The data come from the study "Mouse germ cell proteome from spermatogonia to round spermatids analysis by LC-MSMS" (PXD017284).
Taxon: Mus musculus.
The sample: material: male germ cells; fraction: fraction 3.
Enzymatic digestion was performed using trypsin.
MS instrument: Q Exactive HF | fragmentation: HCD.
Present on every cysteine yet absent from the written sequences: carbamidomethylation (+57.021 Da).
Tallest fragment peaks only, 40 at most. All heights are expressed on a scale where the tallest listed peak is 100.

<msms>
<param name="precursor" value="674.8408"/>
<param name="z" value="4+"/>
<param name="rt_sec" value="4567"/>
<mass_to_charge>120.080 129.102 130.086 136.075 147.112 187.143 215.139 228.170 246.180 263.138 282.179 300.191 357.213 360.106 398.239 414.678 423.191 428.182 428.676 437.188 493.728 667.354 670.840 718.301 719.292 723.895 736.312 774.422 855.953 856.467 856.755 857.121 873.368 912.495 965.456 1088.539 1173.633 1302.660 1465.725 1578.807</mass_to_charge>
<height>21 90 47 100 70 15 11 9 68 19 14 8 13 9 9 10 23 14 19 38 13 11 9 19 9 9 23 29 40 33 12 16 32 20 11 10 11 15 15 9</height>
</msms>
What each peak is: y1 +K = 147.112, y2 +V = 246.180, y8 = 965.456, y11^2 +IVR = 667.354, y12^2 +L = 723.895, y13^2 +T = 774.422, y14^2 +Y = 855.953, y15^2 +L = 912.495, y21^3 = 856.755, b6 = 736.312, b7 +H = 873.368, b7^2 = 437.188, b8^2 +L = 493.728, y1-H2O = 129.102, y1-NH3 = 130.086, y2-H2O = 228.170, y3-H2O = 357.213, b6-H2O = 718.301, b6-NH3 = 719.292, b7-H2O^2 = 428.182, b7-NH3^2 = 428.676, internal TL-CO = 187.143, internal TL = 215.139, Imm-F = 120.080, Imm-Y = 136.075
Shortlist:
  KDDEFTHLYTLIVRPDNTYEVK, probability 0.90
Modified residues: none; Chemical formula: C122H186N30O39; Matched intensity: 78%; Bond coverage: 10 of 21; From protein: Calreticulin (Calr, P14211); Protein's organism: Mus musculus; Neutral mass: 2695.334 Da